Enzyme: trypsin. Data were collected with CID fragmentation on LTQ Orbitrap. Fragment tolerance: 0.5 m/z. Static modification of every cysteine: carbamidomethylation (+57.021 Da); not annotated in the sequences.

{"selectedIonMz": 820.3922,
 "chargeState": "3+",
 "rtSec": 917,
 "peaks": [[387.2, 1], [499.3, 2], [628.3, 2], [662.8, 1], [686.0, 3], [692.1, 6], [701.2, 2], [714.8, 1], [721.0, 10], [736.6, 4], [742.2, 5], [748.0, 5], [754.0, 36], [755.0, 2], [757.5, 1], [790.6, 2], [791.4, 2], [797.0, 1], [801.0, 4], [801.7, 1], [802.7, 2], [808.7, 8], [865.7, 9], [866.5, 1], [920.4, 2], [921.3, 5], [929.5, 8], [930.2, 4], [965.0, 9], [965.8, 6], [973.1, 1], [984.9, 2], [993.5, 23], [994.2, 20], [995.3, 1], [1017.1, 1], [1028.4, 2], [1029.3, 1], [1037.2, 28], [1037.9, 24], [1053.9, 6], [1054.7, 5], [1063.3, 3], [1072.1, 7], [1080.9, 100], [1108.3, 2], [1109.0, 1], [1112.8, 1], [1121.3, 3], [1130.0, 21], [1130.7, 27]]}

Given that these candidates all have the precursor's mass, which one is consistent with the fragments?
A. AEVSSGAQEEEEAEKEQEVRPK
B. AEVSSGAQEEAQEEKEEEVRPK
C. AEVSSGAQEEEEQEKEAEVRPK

Option B, AEVSSGAQEEAQEEKEEEVRPK. For the b and y ions, the match counts are 13 for A, 15 for B and 13 for C.

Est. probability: 99%
Fragment matches:
mz,ion
736.6,y12++
801.0,y13++ +E
865.7,y14++ +E
929.5,y15++ +Q
965.0,y16++ +A
993.5,y17++ +G
1037.2,y18++ +S
1080.9,y19++ +S
721.0,y19+++
1130.0,y20++ +V
754.0,y20+++